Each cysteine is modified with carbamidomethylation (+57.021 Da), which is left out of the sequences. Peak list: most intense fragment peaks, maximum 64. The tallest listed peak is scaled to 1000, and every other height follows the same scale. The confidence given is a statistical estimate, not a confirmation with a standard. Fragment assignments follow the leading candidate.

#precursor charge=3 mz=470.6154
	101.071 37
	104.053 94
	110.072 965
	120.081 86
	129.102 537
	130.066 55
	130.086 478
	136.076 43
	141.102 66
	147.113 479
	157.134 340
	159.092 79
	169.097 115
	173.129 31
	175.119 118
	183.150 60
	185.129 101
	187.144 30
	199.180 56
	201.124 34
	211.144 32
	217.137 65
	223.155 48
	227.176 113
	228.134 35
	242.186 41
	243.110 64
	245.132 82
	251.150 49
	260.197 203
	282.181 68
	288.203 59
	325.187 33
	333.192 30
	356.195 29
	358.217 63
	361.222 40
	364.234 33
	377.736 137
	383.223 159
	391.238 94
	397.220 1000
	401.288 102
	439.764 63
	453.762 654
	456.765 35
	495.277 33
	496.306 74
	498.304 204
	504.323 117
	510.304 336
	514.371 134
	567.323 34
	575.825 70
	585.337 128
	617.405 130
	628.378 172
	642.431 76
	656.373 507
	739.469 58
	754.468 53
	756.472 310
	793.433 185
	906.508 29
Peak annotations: 147.113 y1 +K; 260.197 y2 +L; 391.238 y3 +M; 504.323 y4 +I; 617.405 y5 +I; 754.468 y6 +H; 377.736 y6++; 498.304 b4; 585.337 b5 +S; 656.373 b6 +A; 793.433 b7 +H; 397.220 b7++; 906.508 b8 +I; 453.762 b8++; 510.304 b9++ +I; 575.825 b10++ +M; 129.102 y1-H2O; 130.086 y1-NH3; 242.186 y2-H2O; 567.323 b5-H2O; 628.378 a6; 199.180 int. LL-CO; 217.137 int. IM-CO; 223.155 int. HI-CO; 227.176 int. LL; 245.132 int. IM; 251.150 int. HI; 358.217 int. IIM; 364.234 int. HII; 495.277 int. HIIM; 104.053 Imm-M; 110.072 Imm-H
Best hit: RLLDSAHIIMLK (0.99)
Modified residues: none
Formula: C63H112N18O16S
Error: +1.4 ppm
Intensity explained: 73%
Bond coverage: 8 of 11
Source protein: Branched-chain-amino-acid aminotransferase (ilvE, Q1D827)
Residues: 66-77

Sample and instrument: The biological source of the sample is Myxococcus xanthus DK 1622. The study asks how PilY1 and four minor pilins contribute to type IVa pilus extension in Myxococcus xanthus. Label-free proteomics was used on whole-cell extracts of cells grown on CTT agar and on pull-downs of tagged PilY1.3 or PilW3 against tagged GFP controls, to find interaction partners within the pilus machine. Digest: trypsin. MS instrument: Q Exactive.